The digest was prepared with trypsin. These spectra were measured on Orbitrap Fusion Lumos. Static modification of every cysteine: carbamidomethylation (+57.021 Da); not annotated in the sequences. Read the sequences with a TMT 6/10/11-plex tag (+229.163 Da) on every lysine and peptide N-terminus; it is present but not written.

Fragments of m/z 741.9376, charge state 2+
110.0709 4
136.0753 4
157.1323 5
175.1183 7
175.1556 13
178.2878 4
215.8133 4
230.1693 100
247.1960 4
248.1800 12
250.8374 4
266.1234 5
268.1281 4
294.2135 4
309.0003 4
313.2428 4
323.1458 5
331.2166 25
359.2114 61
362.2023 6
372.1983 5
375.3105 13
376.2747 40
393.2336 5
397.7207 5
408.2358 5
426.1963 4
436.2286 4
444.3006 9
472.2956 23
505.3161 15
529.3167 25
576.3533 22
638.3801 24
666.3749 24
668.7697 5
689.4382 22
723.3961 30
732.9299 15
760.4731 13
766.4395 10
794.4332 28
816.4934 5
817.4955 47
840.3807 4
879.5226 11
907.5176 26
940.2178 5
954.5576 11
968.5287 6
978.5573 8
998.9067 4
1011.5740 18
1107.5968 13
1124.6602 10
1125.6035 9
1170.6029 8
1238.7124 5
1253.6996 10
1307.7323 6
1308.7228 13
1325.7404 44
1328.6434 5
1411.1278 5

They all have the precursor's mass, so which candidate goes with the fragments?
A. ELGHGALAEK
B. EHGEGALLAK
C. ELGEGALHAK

Choice A (ELGHGALAEK). The b and y ion matches total 20 for A, 4 for B and 8 for C.

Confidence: 99%
Assigned peaks:
376.2747 → y(1)
505.3161 → y(2)
576.3533 → y(3)
689.4382 → y(4)
760.4731 → y(5)
817.4955 → y(6)
954.5576 → y(7)
1011.5740 → y(8)
1124.6602 → y(9)
359.2114 → b(1)
472.2956 → b(2)
529.3167 → b(3)
666.3749 → b(4)
723.3961 → b(5)
362.2023 → b(5)^2+
794.4332 → b(6)
397.7207 → b(6)^2+
907.5176 → b(7)
978.5573 → b(8)
1107.5968 → b(9)
331.2166 → a(1)
444.3006 → a(2)
638.3801 → a(4)
766.4395 → a(6)
879.5226 → a(7)
732.9299 → precursor-H2O^2+
266.1234 → int(HGA)
323.1458 → int(GHGA)
110.0709 → H immonium
230.1693 → intact tag